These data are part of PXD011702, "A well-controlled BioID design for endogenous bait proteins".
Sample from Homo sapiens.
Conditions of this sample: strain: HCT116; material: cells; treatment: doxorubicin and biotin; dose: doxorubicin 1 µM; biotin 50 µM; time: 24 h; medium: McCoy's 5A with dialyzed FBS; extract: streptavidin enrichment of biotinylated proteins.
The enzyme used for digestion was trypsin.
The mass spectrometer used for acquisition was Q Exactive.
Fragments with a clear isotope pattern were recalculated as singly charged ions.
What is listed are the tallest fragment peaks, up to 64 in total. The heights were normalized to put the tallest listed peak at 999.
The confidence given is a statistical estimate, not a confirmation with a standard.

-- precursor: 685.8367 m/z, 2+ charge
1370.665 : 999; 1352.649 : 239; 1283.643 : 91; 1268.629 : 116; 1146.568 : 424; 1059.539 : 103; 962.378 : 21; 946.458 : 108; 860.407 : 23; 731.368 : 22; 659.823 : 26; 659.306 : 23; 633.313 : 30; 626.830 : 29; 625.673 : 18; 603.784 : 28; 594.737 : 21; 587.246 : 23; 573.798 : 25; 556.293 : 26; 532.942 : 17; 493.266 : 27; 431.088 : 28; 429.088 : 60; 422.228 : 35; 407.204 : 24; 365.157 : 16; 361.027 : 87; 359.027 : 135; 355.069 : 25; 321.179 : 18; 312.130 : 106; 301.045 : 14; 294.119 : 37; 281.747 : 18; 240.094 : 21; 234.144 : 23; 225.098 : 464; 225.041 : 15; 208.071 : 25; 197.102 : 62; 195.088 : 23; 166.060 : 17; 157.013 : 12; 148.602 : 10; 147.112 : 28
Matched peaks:
y1: 147.11
y2: 234.14
y3: 321.18
y4: 422.23
y5: 493.27
y7: 731.37
y9: 946.46
y10: 1059.54
y11: 1146.57
y11^2: 573.80
y12: 1283.64
b2: 225.10
b3: 312.13
y12-H2O^2: 633.31
b3-H2O: 294.12
b4-H2O: 407.20
b8-H2O: 860.41
b12-H2O^2: 603.78
a2: 197.10
precursor: 1370.67
Possible sequences:
1. SHSLSQHTATSSK: 0.99
Modifications: none | Molecular formula: C55H91N19O22 | Calculated mass: 1369.6586 Da | Mass error: +0.2 ppm | Matched intensity: 72% | Bonds covered: 10 of 12 | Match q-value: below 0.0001 | Measured neutral mass: 1369.659 Da | Residues the ladder does not order: S5-Q6, H7-T8